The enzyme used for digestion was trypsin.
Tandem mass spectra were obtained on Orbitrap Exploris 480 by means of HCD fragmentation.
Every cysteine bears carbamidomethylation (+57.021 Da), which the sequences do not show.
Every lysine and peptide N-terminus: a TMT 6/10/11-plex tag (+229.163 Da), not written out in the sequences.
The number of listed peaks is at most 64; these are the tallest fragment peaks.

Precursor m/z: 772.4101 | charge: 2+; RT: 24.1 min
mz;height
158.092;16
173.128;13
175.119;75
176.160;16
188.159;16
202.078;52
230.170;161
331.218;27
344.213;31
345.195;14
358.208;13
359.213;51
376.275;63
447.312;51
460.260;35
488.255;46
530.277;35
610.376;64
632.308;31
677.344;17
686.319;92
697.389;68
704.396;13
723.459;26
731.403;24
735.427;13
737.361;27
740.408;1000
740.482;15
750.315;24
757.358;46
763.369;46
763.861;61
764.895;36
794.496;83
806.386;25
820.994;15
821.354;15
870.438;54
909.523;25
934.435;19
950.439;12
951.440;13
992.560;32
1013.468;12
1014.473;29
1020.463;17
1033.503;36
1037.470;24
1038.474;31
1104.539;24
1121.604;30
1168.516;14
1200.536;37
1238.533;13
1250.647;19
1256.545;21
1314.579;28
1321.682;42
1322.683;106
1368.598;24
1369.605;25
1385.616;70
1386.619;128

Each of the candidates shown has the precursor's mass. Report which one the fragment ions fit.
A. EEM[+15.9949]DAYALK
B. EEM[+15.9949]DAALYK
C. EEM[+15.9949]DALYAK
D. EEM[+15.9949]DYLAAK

C

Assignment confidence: 99%
Assigned peaks:
- 376.275: y1+
- 447.312: y2+
- 610.376: y3+
- 723.459: y4+
- 794.496: y5+
- 909.523: y6+
- 359.213: b1+
- 488.255: b2+
- 750.315: b4+
- 821.354: b5+
- 934.435: b6+
- 992.560: y7-CH4SO+
- 1121.604: y8-CH4SO+
- 686.319: b4-CH4SO+
- 757.358: b5-CH4SO+
- 870.438: b6-CH4SO+
- 1033.503: b7-CH4SO+
- 1104.539: b8-CH4SO+
- 331.218: a1+
- 460.260: a2+
- 740.408: p-CH4SO++
- 230.170: tag ion
Likely also present: NGEFESGSMSLR (2+, m/z 771.87): y1+ 175.119, b3+ 530.277, b4+ 677.344, y7+ 737.361, b5+ 806.386, b7+ 950.439, y9+ 1013.468, b8+ 1037.470, b9+ 1168.516